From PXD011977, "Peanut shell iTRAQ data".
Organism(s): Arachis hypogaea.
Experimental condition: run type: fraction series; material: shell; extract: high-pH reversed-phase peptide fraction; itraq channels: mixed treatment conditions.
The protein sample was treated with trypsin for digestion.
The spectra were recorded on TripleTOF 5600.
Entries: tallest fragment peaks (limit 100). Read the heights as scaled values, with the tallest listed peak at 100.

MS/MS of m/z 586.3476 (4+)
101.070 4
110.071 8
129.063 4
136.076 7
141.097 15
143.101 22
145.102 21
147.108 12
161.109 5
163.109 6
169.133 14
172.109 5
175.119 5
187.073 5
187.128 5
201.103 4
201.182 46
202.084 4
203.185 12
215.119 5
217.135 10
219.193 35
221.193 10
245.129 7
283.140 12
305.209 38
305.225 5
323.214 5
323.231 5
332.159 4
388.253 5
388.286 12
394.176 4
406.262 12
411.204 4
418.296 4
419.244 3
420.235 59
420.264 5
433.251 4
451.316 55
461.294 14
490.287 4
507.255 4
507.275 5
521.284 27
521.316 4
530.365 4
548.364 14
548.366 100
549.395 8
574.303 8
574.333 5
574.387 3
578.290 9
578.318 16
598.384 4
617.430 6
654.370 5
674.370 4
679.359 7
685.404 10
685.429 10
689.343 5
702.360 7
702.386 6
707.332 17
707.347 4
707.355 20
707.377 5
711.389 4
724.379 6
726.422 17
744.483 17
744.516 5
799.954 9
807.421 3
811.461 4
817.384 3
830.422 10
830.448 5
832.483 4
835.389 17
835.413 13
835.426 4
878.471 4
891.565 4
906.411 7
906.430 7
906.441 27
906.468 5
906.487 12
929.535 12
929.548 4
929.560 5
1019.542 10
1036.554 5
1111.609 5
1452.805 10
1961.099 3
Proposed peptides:
* (itraq8)-TDGEQALK(itraq8)FPVPK(itraq8) (0.99)
Mods: an iTRAQ 8-plex tag on the N-terminus, an iTRAQ 8-plex tag on K8 and an iTRAQ 8-plex tag on K13
Calculated monoisotopic mass: 2341.3774 Da
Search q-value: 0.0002
Interpreted peaks: 101.070 = Q immonium, 406.262 = b1, 451.316 = y1, 521.284 = b2, 530.365 = y2-18, 548.366 = y2, 578.318 = b3, 617.430 = internal-ALK(itraq8), 679.359 = a4, 689.343 = b4-18, 707.355 = b4, 726.422 = b8^2, 744.483 = y4, 799.954 = b9^2, 807.421 = a5, 817.384 = b5-18, 835.413 = b5, 891.565 = y5, 906.441 = b6, 1019.542 = b7